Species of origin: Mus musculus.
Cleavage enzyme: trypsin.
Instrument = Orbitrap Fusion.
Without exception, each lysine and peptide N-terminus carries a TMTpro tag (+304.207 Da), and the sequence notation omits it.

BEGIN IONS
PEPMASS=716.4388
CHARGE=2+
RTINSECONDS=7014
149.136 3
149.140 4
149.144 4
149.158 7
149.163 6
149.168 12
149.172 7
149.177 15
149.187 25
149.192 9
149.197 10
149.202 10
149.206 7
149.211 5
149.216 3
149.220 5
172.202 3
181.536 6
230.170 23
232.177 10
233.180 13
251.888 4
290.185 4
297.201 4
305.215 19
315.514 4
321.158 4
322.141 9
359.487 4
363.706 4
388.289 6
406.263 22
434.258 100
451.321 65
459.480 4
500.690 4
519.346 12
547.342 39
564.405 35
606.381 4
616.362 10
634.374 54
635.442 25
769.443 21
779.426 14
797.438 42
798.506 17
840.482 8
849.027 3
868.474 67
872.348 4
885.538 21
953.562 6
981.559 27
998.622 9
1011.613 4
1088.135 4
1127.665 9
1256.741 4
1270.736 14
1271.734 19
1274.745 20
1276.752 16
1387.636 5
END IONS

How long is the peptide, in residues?
7 residues in total.

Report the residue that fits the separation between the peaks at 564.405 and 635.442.
The interval measures 71.037 and matches alanine (A), residue mass 71.037.

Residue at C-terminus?
Lysine (K)

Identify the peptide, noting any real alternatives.
EISYAIK
Assignment confidence: very high, 99%

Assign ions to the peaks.
b(1) (434.258), b(5) (868.474), y(1) (451.321), b(3) (634.374), b(4) (797.438), b(2) (547.342), y(2) (564.405), b(6) (981.559), y(3) (635.442), a(1) (406.263), a(4) (769.443), y(5) (885.538), tag ion (305.215), y(4) (798.506), b(4)-H2O (779.426), a(2) (519.346), b(3)-H2O (616.362), int(SYA) (322.141), y(6) (998.622), a(5) (840.482), a(6) (953.562), a(3) (606.381)

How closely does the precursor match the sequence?
The calculated value is m/z 716.4388, and the resulting error is 0.0 ppm.

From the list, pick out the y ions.
y1, y2, y3, y4, y5 and y6.

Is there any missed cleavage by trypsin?
No missed sites.

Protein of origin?
Dynamin-1 (Dnm1, P39053), residues 387 to 393 (not unique: other genes encoding it, 2).